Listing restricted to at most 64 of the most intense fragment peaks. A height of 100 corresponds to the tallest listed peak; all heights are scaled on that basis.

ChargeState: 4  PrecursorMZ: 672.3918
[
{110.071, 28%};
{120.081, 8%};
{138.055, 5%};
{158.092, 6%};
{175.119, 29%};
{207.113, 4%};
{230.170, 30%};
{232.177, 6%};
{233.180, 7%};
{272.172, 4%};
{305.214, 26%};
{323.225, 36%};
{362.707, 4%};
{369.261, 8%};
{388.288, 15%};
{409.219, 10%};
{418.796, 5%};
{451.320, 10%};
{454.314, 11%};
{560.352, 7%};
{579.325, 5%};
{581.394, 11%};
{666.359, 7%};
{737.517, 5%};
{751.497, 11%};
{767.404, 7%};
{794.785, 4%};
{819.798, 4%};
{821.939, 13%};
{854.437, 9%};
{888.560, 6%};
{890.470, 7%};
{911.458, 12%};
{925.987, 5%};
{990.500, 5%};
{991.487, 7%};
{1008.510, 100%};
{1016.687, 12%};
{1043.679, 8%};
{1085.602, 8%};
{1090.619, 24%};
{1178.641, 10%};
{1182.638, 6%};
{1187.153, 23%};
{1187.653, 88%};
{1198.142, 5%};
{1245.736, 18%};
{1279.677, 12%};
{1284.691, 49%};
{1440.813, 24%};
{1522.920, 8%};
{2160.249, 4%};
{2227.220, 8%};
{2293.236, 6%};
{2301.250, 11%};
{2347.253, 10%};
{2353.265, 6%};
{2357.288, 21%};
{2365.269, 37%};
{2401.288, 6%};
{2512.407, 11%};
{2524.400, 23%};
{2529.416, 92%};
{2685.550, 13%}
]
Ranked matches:
1. [+304.2071]-K[+304.2071]VAHSDK[+304.2071]PGSTSAVSFR - 99%
Molecular formula: C100[13C]21H199N27[15N]6O34; Precursor mass error: -0.1 ppm; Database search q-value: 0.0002; Taxon: Rattus norvegicus; Precursor neutral mass: 2685.538 Da; Residues whose order the peaks leave open: S5-D6, A13-V14, S15-F16
Assignments: 110.071 (immonium H), 120.081 (immonium F), 158.092 (y1-NH3), 175.119 (y1), 305.214 (whole tag), 369.261 (b1++), 409.219 (y3), 418.796 (b2++), 454.314 (b3++), 560.352 (b7+++), 579.325 (y5), 666.359 (y6), 737.517 (b1), 767.404 (y7), 821.939 (y13++), 854.437 (y8), 890.470 (y14++), 911.458 (y9), 925.987 (y15++), 990.500 (y10-H2O), 991.487 (y10-NH3), 1008.510 (y10), 1440.813 (y11)

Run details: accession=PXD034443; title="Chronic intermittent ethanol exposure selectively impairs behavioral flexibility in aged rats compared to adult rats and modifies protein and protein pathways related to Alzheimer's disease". organism=Rattus norvegicus. Experimental condition: material: hippocampus; time: young adult (8 weeks old at start); tmt mix: ethanol gavage and water gavage rats; fraction: 17. Digestion enzyme: trypsin. For these measurements the instrument was Q Exactive HF.